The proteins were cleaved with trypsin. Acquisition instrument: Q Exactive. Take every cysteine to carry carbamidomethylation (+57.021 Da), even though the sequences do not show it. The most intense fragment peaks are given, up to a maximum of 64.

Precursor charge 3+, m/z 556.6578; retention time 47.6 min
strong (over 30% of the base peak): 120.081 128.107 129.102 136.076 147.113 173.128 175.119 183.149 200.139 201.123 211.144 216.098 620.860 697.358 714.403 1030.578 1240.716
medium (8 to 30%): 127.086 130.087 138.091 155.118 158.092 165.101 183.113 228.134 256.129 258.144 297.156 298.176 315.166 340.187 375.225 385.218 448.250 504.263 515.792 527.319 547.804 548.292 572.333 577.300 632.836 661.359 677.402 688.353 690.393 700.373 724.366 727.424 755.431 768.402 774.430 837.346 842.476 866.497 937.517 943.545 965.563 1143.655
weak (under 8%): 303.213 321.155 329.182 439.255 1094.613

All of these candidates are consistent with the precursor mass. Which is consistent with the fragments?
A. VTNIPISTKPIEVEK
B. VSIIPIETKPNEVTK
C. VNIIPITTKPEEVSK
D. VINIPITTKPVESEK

A

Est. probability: 0.99
Peak identities: y11++ at 620.860, y1-H2O at 129.102, y6 at 714.403, y11 at 1240.716, a2 at 173.128, y9 at 1030.578, b2 at 201.123, y1 at 147.113, b2-H2O at 183.113, b3-H2O at 297.156, y1-NH3 at 130.087, internal PISTK at 527.319, y9++ at 515.792, y10 at 1143.655, b3 at 315.166, y2-H2O at 258.144, y8 at 943.545, y12++ at 677.402, y3 at 375.225, y10++ at 572.333, y4 at 504.263, internal PIE at 340.187, internal PIS at 298.176, internal TNI at 329.182, internal PIEV at 439.255